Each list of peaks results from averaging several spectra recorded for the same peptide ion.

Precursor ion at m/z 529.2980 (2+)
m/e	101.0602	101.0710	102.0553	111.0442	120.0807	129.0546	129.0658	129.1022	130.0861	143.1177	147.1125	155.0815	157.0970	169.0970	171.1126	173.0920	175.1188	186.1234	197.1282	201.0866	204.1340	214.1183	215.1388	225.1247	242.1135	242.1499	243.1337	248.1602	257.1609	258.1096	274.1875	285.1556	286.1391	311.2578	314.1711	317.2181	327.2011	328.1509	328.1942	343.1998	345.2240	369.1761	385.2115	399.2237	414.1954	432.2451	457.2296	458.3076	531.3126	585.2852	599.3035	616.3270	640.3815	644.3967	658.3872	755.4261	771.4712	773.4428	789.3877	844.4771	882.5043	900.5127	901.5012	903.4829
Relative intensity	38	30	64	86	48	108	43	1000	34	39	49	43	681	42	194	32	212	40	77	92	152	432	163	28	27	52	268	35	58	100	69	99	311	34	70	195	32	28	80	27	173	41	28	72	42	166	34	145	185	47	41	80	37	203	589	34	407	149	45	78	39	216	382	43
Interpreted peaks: 101.0710 internal GA-CO; 102.0553 imm. E; 129.0658 internal GA; 129.1022 a1; 130.0861 y1-NH3; 143.1177 internal LG-CO; 147.1125 y1; 157.0970 b1; 171.1126 internal LG; 173.0920 internal AE-CO; 186.1234 a2; 201.0866 internal AE; 204.1340 y2; 214.1183 b2; 215.1388 internal EI-CO; 225.1247 internal EI-H2O; 243.1337 internal EI; 257.1609 a3; 258.1096 internal GAE; 285.1556 b3; 286.1391 internal DLG; 314.1711 internal AEI; 317.2181 y3; 385.2115 internal VDLG; 414.1954 b4; 432.2451 y4; 457.2296 internal EIVD; 531.3126 y5; 644.3967 y6; 755.4261 y7-H2O; 773.4428 y7; 844.4771 y8; 901.5012 y9
Candidate: [+43.0058]-LGAEIVDLGK [99%]
Share of listed intensity explained: 65%; Bond coverage: 9 of 9; Protein: Dual-action ribosomal maturation protein DarP (darP, P0A8X0); Location: 42-51; Protein's organism: Escherichia coli; Order not fixed by the main ion series: none

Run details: The sample was sourced from Escherichia coli. Fragmentation = HCD.